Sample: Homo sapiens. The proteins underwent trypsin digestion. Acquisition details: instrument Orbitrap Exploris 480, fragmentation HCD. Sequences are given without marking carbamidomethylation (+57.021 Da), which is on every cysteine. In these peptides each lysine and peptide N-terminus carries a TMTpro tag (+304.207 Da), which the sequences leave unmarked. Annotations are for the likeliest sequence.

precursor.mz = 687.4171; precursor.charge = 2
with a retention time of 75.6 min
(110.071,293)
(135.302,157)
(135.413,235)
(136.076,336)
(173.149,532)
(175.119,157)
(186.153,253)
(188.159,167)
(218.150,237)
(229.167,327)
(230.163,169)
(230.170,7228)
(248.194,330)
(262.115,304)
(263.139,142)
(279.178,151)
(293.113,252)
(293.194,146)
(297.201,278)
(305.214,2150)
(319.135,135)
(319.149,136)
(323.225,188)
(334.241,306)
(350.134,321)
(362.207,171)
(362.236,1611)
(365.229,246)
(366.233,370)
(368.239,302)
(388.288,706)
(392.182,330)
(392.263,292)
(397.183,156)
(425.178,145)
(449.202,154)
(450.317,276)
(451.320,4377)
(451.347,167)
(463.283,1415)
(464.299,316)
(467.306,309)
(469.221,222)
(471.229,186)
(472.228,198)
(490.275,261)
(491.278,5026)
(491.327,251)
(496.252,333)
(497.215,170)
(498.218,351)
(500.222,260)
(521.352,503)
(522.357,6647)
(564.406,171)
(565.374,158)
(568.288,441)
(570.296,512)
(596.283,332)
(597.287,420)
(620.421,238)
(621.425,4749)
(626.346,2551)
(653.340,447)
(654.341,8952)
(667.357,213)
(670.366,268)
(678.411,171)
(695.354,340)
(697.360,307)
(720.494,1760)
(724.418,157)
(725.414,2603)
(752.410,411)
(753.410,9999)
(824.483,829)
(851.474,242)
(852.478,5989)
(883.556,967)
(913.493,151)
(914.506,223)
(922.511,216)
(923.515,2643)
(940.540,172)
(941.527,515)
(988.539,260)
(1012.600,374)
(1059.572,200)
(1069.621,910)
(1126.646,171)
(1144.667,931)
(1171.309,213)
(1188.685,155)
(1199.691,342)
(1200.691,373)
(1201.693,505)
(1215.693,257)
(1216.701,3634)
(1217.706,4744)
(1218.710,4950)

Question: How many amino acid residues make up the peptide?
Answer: The peptide has 7 residues.

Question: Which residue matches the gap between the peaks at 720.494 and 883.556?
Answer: Measured gap 163.062 versus residue mass 163.063: a match to tyrosine (Y).

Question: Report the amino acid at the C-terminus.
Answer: Lysine [K].

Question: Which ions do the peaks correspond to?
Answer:
| m/z | ion |
|---|---|
| 451.320 | y1 +K |
| 522.357 | y2 +A |
| 621.425 | y3 +V |
| 720.494 | y4 +V |
| 883.556 | y5 +Y |
| 1012.600 | y6 +E |
| 362.236 | b1 +G |
| 491.278 | b2 +E |
| 654.341 | b3 +Y |
| 753.410 | b4 +V |
| 852.478 | b5 +V |
| 923.515 | b6 +A |
| 334.241 | a1 |
| 463.283 | a2 |
| 626.346 | a3 |
| 725.414 | a4 |
| 824.483 | a5 |
| 678.411 | precursor-18^2 |
| 263.139 | internal YV |
| 293.113 | internal EY |
| 362.207 | internal YVV |
| 392.182 | internal EYV |
| 136.076 | Imm-Y |
| 305.214 | cleaved tag |

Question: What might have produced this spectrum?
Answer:
1) GEYVVAK (prob. 99%)